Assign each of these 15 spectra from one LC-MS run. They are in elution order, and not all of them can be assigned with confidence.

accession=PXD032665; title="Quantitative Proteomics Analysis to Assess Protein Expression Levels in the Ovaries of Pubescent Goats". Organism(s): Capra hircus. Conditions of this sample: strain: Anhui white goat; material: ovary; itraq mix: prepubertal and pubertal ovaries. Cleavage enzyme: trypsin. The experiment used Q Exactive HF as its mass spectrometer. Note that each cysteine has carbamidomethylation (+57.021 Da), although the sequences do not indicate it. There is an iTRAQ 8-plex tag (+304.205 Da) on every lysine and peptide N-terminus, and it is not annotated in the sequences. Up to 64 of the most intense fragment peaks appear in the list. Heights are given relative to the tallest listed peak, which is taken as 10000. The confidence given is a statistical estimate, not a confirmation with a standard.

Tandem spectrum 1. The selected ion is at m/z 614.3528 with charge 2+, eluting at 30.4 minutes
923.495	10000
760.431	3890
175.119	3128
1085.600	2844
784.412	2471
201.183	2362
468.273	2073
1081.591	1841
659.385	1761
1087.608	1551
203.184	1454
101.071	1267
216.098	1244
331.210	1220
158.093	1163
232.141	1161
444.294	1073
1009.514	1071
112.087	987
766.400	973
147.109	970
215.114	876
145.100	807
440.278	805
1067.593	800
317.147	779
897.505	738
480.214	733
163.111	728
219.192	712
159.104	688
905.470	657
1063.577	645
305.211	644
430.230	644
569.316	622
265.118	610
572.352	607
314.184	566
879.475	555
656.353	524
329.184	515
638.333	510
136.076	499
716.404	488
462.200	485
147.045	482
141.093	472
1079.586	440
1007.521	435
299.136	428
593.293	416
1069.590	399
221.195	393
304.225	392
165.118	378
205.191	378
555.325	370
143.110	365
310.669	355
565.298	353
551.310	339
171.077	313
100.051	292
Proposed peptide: YTSQIVGR
Estimated probability: 0.99
Fragment ions: 101.071 (imm(Q)); 112.087 (imm(R-NH3)); 136.076 (imm(Y)); 158.093 (y1-NH3); 175.119 (y1); 215.114 (y2-NH3); 232.141 (y2); 299.136 (int(TSQ-H2O)); 305.211 (whole tag); 314.184 (y3-NH3); 317.147 (int(TSQ)); 329.184 (int(SQI)); 331.210 (y3); 430.230 (int(TSQI)); 440.278 (a1); 444.294 (y4); 468.273 (b1); 551.310 (b2-H2O); 555.325 (y5-NH3); 572.352 (y5); 656.353 (b3); 659.385 (y6); 760.431 (y7); 766.400 (b4-H2O); 784.412 (b4); 897.505 (b5)

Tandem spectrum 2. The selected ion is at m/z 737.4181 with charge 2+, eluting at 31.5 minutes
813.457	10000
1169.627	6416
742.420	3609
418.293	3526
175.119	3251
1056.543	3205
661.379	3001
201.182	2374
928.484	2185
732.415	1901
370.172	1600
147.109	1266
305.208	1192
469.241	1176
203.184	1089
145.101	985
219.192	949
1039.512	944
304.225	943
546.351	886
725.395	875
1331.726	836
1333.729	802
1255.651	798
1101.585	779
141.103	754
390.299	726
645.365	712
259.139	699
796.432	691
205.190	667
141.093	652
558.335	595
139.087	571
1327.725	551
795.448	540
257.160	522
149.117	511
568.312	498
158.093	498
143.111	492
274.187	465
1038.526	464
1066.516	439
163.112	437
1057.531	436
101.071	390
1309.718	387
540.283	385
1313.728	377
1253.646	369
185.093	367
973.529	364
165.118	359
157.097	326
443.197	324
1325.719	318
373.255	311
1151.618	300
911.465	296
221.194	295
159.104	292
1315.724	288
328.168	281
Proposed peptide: LQDAPSGQVVR
Estimated probability: 0.99
Fragment ions: 101.071 (imm(Q)); 157.097 (int(PS-CO)); 158.093 (y1-NH3); 175.119 (y1); 185.093 (int(PS)); 257.160 (y2-NH3); 274.187 (y2); 370.172 (int(PSGQ)); 373.255 (y3); 390.299 (a1); 418.293 (b1); 469.241 (int(PSGQV)); 546.351 (b2); 558.335 (y5); 568.312 (int(PSGQVV)); 645.365 (y6); 661.379 (b3); 725.395 (y7-NH3); 732.415 (b4); 742.420 (y7); 795.448 (y8-H2O); 796.432 (y8-NH3); 813.457 (y8); 911.465 (y9-NH3); 928.484 (y9); 973.529 (b7); 1038.526 (y10-H2O); 1039.512 (y10-NH3); 1056.543 (y10); 1101.585 (b8)

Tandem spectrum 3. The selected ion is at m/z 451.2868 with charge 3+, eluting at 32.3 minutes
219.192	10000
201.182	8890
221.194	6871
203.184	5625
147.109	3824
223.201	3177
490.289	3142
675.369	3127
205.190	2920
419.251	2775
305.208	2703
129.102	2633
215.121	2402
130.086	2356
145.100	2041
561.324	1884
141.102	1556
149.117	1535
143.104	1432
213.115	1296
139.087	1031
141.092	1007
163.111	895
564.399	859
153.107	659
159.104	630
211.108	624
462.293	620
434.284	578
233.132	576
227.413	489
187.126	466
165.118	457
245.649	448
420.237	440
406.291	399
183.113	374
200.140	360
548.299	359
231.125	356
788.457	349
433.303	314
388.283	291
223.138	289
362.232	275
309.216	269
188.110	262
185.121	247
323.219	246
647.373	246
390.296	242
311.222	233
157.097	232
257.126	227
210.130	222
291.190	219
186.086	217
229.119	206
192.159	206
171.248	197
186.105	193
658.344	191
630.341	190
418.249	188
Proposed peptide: NAANLIK
Estimated probability: 0.95
Fragment ions: 305.208 (whole tag); 419.251 (b1); 433.303 (y1-H2O); 434.284 (y1-NH3); 462.293 (a2); 490.289 (b2); 561.324 (b3); 564.399 (y2); 647.373 (a4); 658.344 (b4-NH3); 675.369 (b4); 788.457 (b5)

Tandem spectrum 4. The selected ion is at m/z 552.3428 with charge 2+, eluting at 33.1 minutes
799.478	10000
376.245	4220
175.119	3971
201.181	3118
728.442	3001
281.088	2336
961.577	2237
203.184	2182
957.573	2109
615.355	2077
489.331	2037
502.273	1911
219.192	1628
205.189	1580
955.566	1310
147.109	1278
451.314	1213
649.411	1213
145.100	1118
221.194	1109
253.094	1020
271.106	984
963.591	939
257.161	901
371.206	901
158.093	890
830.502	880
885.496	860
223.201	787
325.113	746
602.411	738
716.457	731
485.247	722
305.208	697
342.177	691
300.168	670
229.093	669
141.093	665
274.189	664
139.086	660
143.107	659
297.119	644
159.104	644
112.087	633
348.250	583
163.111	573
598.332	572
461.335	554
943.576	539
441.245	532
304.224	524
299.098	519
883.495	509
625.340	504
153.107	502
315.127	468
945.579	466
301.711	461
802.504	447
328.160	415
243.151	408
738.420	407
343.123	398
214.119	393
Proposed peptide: ALLGGNVR
Estimated probability: 0.99
Fragment ions: 112.087 (imm(R-NH3)); 158.093 (y1-NH3); 175.119 (y1); 229.093 (int(GGN)); 257.161 (y2-NH3); 274.189 (y2); 328.160 (int(GGNV)); 342.177 (int(LGGN)); 348.250 (a1); 371.206 (y3-NH3); 376.245 (b1); 461.335 (a2); 485.247 (y5-NH3); 489.331 (b2); 502.273 (y5); 598.332 (y6-NH3); 602.411 (b3); 615.355 (y6); 716.457 (b5); 728.442 (y7); 802.504 (a6); 830.502 (b6)

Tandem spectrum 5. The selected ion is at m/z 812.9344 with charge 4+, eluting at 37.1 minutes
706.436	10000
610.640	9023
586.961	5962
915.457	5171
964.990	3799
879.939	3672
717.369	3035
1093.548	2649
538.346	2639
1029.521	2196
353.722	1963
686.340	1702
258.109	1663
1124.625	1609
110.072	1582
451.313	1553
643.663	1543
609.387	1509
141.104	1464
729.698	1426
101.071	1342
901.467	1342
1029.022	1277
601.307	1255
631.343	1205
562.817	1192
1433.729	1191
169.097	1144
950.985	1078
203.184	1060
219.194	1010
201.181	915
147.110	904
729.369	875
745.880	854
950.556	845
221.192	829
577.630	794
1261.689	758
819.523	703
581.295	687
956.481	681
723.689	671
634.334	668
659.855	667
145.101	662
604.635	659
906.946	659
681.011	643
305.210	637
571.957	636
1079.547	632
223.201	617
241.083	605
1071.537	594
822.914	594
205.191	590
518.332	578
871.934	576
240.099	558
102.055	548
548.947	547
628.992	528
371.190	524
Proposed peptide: GRPAPGFHHGDGPGNAVQEIMIPASK
Estimated probability: 0.99
Fragment ions: 101.071 (imm(Q)); 102.055 (imm(E)); 110.072 (imm(H)); 141.104 (int(PA-CO)); 169.097 (int(PA)); 240.099 (int(QE-H2O)); 258.109 (int(QE)); 305.210 (whole tag); 353.722 (y4++); 371.190 (int(QEI)); 451.313 (y1); 518.332 (b2); 538.346 (y2); 548.947 (b14+++); 562.817 (b8++); 586.961 (b15+++); 609.387 (y3); 610.640 (b16+++); 631.343 (b9++); 643.663 (b17+++); 659.855 (b10++); 706.436 (y4); 717.369 (b11++); 729.369 (b19+++); 729.698 (b19+++ iso1); 745.880 (b12++); 819.523 (y5); 822.914 (b14++); 879.939 (b15++); 906.946 (b16-NH3++); 915.457 (b16++); 950.556 (y6); 956.481 (b17-NH3++); 964.990 (b17++); 1029.022 (b18++); 1029.521 (b18++ iso1); 1093.548 (b19++); 1124.625 (b8); 1261.689 (b9); 1433.729 (b11)

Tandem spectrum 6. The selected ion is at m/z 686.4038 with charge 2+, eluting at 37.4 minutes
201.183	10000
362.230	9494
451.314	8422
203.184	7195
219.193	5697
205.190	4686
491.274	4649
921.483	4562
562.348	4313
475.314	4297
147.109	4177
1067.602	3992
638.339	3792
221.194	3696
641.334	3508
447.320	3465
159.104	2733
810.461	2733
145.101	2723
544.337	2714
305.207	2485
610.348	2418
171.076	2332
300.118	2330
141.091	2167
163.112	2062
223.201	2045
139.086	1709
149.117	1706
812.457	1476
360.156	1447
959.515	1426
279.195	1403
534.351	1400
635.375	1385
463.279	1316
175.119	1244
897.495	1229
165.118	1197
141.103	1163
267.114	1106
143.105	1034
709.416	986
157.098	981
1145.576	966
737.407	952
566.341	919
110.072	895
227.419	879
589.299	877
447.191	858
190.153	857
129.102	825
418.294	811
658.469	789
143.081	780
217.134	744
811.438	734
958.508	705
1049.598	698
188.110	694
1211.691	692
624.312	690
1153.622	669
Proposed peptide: GLSPFDK
Estimated probability: 0.95
Fragment ions: 360.156 (int(PFD)); 362.230 (b1); 447.320 (a2); 451.314 (y1); 475.314 (b2); 534.351 (a3); 544.337 (b3-H2O); 562.348 (b3); 566.341 (y2); 810.461 (y4); 897.495 (y5); 921.483 (b6)

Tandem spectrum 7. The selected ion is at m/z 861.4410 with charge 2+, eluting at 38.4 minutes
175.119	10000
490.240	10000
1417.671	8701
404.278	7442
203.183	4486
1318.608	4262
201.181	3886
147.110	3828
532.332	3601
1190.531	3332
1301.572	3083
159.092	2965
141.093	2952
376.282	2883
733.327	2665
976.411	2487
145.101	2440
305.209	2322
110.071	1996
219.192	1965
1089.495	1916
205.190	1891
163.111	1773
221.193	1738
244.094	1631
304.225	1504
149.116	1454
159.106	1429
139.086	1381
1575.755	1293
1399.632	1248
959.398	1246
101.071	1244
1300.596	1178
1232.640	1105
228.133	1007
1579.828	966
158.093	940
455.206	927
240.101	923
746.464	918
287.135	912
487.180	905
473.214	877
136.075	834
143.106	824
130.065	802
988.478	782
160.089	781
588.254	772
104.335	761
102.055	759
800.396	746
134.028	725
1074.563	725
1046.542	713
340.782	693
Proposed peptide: VQTLNEQDWER
Estimated probability: 0.99
Fragment ions: 101.071 (imm(Q)); 102.055 (imm(E)); 158.093 (y1-NH3); 159.092 (imm(W)); 175.119 (y1); 228.133 (int(LN)); 244.094 (int(NE)); 287.135 (y2-NH3); 376.282 (a1); 404.278 (b1); 473.214 (y3-NH3); 487.180 (int(NEQD)); 490.240 (y3); 532.332 (b2); 733.327 (y5); 746.464 (b4); 959.398 (y7-NH3); 976.411 (y7); 1089.495 (y8); 1190.531 (y9); 1232.640 (b8); 1300.596 (y10-H2O); 1301.572 (y10-NH3); 1318.608 (y10)

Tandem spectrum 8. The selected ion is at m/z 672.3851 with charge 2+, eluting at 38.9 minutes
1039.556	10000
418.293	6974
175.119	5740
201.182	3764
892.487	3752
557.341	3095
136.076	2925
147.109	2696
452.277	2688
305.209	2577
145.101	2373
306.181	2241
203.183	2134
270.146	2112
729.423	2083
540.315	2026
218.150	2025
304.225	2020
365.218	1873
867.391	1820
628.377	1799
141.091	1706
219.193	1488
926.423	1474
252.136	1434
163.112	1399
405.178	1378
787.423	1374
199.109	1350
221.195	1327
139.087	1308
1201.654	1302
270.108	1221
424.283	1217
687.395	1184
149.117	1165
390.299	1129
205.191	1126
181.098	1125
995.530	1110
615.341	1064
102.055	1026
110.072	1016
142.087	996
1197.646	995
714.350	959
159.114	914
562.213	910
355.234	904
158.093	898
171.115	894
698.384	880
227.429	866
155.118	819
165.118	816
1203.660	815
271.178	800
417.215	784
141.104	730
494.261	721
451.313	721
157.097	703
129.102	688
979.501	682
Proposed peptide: FYTAPTAIR
Estimated probability: 0.99
Fragment ions: 136.076 (imm(Y)); 158.093 (y1-NH3); 175.119 (y1); 252.136 (int(TAP-H2O)); 270.146 (int(TAP)); 271.178 (y2-NH3); 306.181 (y6-NH3++); 365.218 (y7++); 424.283 (a1); 452.277 (b1); 540.315 (y5-NH3); 557.341 (y5); 615.341 (b2); 628.377 (y6); 698.384 (b3-H2O); 729.423 (y7); 787.423 (b4); 892.487 (y8)

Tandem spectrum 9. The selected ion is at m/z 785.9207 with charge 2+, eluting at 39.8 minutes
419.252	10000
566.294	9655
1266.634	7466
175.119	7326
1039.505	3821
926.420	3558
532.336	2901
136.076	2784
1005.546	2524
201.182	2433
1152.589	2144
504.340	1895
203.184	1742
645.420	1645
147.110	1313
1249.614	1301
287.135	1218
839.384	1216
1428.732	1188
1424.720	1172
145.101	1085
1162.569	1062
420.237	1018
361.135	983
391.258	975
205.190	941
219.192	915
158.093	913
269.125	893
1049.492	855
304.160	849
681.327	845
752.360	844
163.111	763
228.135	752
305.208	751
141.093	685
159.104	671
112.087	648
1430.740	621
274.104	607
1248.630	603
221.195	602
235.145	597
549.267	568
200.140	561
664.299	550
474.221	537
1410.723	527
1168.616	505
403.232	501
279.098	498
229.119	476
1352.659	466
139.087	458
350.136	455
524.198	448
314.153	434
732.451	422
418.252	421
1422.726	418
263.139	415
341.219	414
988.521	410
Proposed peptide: NILSSADYVER
Estimated probability: 0.99
Fragment ions: 112.087 (imm(R-NH3)); 136.076 (imm(Y)); 158.093 (y1-NH3); 175.119 (y1); 229.119 (int(VE)); 235.145 (int(YV-CO)); 263.139 (int(YV)); 274.104 (int(SAD)); 279.098 (int(DY)); 287.135 (y2-NH3); 304.160 (y2); 350.136 (int(ADY)); 361.135 (int(SSAD)); 391.258 (a1); 403.232 (y3); 419.252 (b1); 504.340 (a2); 532.336 (b2); 549.267 (y4-NH3); 566.294 (y4); 645.420 (b3); 664.299 (y5-NH3); 681.327 (y5); 732.451 (b4); 752.360 (y6); 839.384 (y7); 926.420 (y8); 988.521 (b7-NH3); 1005.546 (b7); 1039.505 (y9); 1152.589 (y10); 1168.616 (b8)

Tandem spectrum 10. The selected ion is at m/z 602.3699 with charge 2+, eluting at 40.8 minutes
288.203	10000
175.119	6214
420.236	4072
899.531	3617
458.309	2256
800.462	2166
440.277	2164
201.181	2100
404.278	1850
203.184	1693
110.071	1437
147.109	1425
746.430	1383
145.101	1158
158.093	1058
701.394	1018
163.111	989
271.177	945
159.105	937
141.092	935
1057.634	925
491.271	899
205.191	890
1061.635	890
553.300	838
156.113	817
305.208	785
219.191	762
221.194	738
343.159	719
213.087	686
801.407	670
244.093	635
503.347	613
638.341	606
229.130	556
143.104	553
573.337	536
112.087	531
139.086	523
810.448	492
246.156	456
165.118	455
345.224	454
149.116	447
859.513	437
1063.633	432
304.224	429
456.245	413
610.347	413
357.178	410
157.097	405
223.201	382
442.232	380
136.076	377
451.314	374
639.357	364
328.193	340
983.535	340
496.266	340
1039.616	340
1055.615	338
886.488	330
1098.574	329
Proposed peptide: VVQDLVAR
Estimated probability: 0.99
Fragment ions: 112.087 (imm(R-NH3)); 158.093 (y1-NH3); 175.119 (y1); 229.130 (y2-NH3); 246.156 (y2); 328.193 (y3-NH3); 343.159 (int(VQD)); 345.224 (y3); 357.178 (int(QDL)); 404.278 (b1); 456.245 (int(VQDL)); 458.309 (y4); 503.347 (b2); 573.337 (y5); 701.394 (y6); 746.430 (b4); 800.462 (y7); 859.513 (b5)

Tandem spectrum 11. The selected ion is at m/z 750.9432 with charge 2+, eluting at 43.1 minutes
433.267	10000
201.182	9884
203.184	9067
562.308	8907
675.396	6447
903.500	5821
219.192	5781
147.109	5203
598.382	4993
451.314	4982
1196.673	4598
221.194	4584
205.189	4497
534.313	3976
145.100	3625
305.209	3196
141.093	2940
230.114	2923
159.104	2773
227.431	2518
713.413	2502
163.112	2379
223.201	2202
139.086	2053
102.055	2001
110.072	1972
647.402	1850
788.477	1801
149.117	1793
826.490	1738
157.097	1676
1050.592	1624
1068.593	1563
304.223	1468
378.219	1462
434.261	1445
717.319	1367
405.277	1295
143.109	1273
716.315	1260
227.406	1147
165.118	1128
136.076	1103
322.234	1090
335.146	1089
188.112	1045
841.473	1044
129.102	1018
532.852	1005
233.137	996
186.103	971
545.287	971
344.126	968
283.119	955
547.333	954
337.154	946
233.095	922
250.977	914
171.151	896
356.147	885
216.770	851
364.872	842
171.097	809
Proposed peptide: QELIDFK
Estimated probability: 0.50
Other contenders: QELLDFK, probability 0.50
Mass alone cannot separate the I and L versions.
Fragment ions for the leading candidate: 102.055 (imm(E)); 305.209 (whole tag); 405.277 (a1); 433.267 (b1); 451.314 (y1); 534.313 (a2); 545.287 (b2-NH3); 562.308 (b2); 598.382 (y2); 647.402 (a3); 675.396 (b3); 713.413 (y3); 788.477 (b4); 826.490 (y4); 903.500 (b5)

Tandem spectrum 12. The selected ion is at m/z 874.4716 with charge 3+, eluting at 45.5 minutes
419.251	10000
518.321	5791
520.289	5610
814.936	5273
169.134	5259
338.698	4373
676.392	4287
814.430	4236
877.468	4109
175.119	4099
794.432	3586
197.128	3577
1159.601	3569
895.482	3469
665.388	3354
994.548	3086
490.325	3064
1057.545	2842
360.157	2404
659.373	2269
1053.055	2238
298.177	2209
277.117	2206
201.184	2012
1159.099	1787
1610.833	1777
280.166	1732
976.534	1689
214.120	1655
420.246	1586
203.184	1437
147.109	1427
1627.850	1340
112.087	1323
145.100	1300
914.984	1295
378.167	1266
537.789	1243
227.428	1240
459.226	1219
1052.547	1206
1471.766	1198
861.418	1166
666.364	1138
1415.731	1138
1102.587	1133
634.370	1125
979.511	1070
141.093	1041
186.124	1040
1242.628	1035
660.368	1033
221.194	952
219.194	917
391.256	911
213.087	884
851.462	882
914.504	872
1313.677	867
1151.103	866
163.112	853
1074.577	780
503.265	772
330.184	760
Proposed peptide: NVFETVPVTAGGAPVSDRPFTR
Estimated probability: 0.90
Fragment ions: 112.087 (imm(R-NH3)); 169.134 (int(VP-CO)); 175.119 (y1); 197.128 (int(VP)); 277.117 (int(FE)); 280.166 (int(TVP-H2O)); 298.177 (int(TVP)); 330.184 (y5-NH3++); 338.698 (y5++); 360.157 (int(FET-H2O)); 378.167 (int(FET)); 391.256 (a1); 419.251 (b1); 490.325 (a2); 503.265 (y4-NH3); 518.321 (b2); 520.289 (y4); 537.789 (y9++); 659.373 (y5-NH3); 665.388 (b3); 676.392 (y5); 794.432 (b4); 814.430 (y16++); 814.936 (y16++ iso1); 861.418 (y7-NH3); 877.468 (b5-H2O); 895.482 (b5); 914.504 (y18++); 976.534 (b6-H2O); 994.548 (b6); 1052.547 (y20++); 1053.055 (y20++ iso1); 1057.545 (y9-NH3); 1074.577 (y9); 1242.628 (y12-NH3); 1313.677 (y13-NH3); 1610.833 (y16-NH3); 1627.850 (y16)

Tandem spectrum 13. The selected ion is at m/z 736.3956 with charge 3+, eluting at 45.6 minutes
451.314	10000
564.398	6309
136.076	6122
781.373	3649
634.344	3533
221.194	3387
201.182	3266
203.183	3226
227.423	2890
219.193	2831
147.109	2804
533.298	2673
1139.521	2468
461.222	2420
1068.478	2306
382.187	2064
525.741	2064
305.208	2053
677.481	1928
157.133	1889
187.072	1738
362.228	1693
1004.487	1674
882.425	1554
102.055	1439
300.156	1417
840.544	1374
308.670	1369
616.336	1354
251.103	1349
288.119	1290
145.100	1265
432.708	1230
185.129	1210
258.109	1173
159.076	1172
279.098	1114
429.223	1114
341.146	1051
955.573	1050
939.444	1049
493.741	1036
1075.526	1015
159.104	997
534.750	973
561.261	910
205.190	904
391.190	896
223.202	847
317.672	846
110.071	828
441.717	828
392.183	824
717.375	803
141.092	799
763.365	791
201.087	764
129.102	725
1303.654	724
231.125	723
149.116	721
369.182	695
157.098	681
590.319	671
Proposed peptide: GGNTM(+15.99)TGEAIDYLIK
Estimated probability: 0.99
Fragment ions: 102.055 (imm(E)); 136.076 (imm(Y)); 157.133 (int(AI-CO)); 159.076 (int(TG)); 185.129 (int(AI)); 187.072 (int(GE)); 201.087 (int(EA)); 258.109 (int(GEA)); 279.098 (int(DY)); 288.119 (int(TGE)); 305.208 (whole tag); 362.228 (b1); 451.314 (y1); 533.298 (b3); 564.398 (y2); 616.336 (b4-H2O); 634.344 (b4); 677.481 (y3); 717.375 (b5-CH4SO); 763.365 (b5-H2O); 781.373 (b5); 840.544 (y4); 882.425 (b6); 939.444 (b7); 955.573 (y5); 1004.487 (b8-CH4SO); 1068.478 (b8); 1075.526 (b9-CH4SO); 1139.521 (b9)

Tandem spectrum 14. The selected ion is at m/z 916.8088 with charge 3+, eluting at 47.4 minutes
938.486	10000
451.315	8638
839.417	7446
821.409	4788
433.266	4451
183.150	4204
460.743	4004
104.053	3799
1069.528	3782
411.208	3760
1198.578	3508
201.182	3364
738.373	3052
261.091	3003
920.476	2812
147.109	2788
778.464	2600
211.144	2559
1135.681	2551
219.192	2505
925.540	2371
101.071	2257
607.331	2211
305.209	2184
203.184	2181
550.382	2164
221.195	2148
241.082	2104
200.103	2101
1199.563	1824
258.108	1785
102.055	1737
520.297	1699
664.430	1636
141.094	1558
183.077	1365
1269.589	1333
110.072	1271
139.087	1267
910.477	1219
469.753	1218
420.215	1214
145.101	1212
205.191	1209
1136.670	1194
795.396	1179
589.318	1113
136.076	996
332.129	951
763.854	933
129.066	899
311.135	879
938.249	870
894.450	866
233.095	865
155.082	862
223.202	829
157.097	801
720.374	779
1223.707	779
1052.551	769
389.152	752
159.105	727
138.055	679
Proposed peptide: QSSMTVMEAQESPLFNNVK
Estimated probability: 0.99
Fragment ions: 101.071 (imm(Q)); 102.055 (imm(E)); 104.053 (imm(M)); 183.150 (int(PL-CO)); 200.103 (int(AQ)); 211.144 (int(PL)); 233.095 (int(MT)); 258.108 (int(QE)); 305.209 (whole tag); 433.266 (b1); 451.315 (y1); 520.297 (b2); 550.382 (y2); 589.318 (b3-H2O); 607.331 (b3); 664.430 (y3); 720.374 (b4-H2O); 738.373 (b4); 778.464 (y4); 821.409 (b5-H2O); 839.417 (b5); 920.476 (b6-H2O); 925.540 (y5); 938.486 (b6); 1069.528 (b7); 1135.681 (y7); 1198.578 (b8); 1269.589 (b9)

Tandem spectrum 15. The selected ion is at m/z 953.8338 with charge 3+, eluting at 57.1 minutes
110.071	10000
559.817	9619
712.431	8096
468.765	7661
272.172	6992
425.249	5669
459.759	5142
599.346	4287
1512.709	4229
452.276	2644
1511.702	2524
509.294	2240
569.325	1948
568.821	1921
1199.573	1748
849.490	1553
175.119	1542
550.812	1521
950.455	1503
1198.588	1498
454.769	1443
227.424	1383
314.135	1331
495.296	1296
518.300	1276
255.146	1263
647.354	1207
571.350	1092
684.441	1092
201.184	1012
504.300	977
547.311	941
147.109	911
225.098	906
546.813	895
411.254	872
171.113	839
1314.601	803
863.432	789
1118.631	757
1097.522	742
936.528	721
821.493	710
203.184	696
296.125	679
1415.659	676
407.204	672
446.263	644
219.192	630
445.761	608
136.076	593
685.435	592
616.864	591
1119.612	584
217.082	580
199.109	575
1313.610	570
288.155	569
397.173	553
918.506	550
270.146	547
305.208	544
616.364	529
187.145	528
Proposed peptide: FFLHSVTLVPTDTFSSEFVEPR
Estimated probability: 0.99
Fragment ions: 110.071 (imm(H)); 171.113 (int(PT-CO)); 175.119 (y1); 199.109 (int(PT)); 217.082 (int(TD)); 225.098 (int(HS)); 255.146 (y2-NH3); 270.146 (int(SVT-H2O)); 272.172 (y2); 288.155 (int(SVT)); 296.125 (int(PTD-H2O)); 314.135 (int(PTD)); 425.249 (b4++); 452.276 (b1); 459.759 (b5-H2O++); 468.765 (b5++); 509.294 (b6-H2O++); 518.300 (b6++); 559.817 (b7-H2O++); 568.821 (b7++); 569.325 (b7++ iso1); 571.350 (a2); 599.346 (b2); 616.364 (b8-H2O++); 616.864 (b8-H2O++ iso1); 647.354 (y5); 684.441 (a3); 712.431 (b3); 821.493 (a4); 849.490 (b4); 863.432 (y7); 918.506 (b5-H2O); 936.528 (b5); 950.455 (y8); 1097.522 (y9); 1118.631 (b7-H2O); 1198.588 (y10); 1313.610 (y11); 1511.702 (y13); 1512.709 (y13 iso1)